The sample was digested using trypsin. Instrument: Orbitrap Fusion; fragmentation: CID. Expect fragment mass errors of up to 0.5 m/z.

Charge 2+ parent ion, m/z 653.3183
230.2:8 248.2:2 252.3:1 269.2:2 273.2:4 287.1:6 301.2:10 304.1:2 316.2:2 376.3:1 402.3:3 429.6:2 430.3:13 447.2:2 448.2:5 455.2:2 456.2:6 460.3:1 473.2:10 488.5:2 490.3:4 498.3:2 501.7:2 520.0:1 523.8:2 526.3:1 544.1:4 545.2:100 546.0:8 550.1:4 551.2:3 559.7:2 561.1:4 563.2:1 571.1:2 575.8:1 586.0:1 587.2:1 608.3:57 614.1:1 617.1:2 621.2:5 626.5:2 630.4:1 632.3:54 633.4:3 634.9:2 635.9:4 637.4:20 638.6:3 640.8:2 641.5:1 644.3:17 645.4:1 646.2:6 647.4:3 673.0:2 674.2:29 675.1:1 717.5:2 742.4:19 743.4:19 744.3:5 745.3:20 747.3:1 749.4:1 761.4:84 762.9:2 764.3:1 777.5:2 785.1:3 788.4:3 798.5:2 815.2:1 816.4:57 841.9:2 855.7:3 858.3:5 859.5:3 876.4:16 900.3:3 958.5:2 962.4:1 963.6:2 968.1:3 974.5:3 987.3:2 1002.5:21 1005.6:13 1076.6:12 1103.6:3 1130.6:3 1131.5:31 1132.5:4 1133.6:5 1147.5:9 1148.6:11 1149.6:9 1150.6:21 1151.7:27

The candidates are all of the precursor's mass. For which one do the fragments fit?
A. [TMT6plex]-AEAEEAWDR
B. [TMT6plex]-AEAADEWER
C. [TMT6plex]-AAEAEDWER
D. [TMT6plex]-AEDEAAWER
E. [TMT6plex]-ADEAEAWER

Which one? D, [TMT6plex]-AEDEAAWER.

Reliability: almost certain, 99%
Fragment matches: {"y(3)": 490.3, "y(5)": 632.3, "y(6)": 761.4, "y(7)": 876.4, "y(8)": 1005.6, "b(1)": 301.2, "b(2)": 430.3, "b(3)": 545.2, "b(5)": 745.3, "b(6)": 816.4, "b(7)": 1002.5, "b(8)": 1131.5, "y(2)-NH3": 287.1, "y(3)-NH3": 473.2, "y(6)-H2O": 743.4, "y(7)-H2O": 858.3, "b(6)-H2O": 798.5, "a(1)": 273.2, "a(2)": 402.3, "a(6)": 788.4, "a(7)": 974.5, "a(8)": 1103.6, "parent-H2O²⁺": 644.3, "y(5)+i": 633.4, "b(8)+i": 1132.5}